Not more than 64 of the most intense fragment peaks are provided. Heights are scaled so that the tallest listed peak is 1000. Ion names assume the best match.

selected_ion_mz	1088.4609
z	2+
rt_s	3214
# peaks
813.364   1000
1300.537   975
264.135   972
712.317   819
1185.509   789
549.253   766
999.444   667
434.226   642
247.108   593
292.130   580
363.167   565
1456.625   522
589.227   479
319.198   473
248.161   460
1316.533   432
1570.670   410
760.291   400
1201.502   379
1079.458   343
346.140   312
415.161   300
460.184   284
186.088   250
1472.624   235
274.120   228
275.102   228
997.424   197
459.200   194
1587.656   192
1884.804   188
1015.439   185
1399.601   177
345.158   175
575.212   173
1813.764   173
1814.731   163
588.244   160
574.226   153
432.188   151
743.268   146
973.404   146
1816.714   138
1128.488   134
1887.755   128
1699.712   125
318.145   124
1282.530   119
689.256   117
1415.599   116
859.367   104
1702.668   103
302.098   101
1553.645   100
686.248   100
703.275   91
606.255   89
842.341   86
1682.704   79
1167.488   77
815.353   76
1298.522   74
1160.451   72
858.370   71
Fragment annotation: none made
Rank 1: unassigned
Observed mass: 2174.907 Da

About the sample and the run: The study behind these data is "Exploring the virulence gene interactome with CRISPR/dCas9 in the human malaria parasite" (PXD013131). Sample from Plasmodium falciparum 3D7. Sample conditions: strain: 3D7. The sample was digested using trypsin. Measured on Q Exactive HF-X (HCD).